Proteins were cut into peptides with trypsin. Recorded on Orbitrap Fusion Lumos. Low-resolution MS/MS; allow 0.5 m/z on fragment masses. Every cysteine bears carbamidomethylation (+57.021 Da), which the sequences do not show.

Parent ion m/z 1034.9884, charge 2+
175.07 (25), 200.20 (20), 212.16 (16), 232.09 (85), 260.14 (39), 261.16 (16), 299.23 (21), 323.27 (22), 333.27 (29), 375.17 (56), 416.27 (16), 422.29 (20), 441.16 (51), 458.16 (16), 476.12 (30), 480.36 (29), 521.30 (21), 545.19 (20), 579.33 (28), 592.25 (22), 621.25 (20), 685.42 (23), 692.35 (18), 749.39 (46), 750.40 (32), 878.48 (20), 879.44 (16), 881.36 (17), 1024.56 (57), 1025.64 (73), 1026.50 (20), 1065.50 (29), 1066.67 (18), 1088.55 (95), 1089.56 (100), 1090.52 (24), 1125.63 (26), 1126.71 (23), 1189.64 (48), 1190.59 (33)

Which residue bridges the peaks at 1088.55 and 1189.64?
Gap 101.09: threonine (T), residue mass 101.05.

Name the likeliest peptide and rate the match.
CVDTSM(+15.99)GLTPLEGLVM(+15.99)GTR, 0.99

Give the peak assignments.
175.07 y1; 333.27 y3; 480.36 y4; 579.33 y5; 749.39 y7; 878.48 y8; 1088.55 y10; 1189.64 y11; 260.14 b2; 375.17 b3; 476.12 b4; 458.16 b4-H2O; 545.19 b5-H2O; 232.09 a2; 692.35 y6 or b6-H2O; 1025.64 precursor-H2O^2+; 1190.59 y11 isotope

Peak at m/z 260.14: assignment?
m/z 260.14 represents b2, namely the first 2 residues (CV), charge 1+.

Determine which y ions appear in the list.
y1, y3, y4, y5, y7, y8, y10 and y11.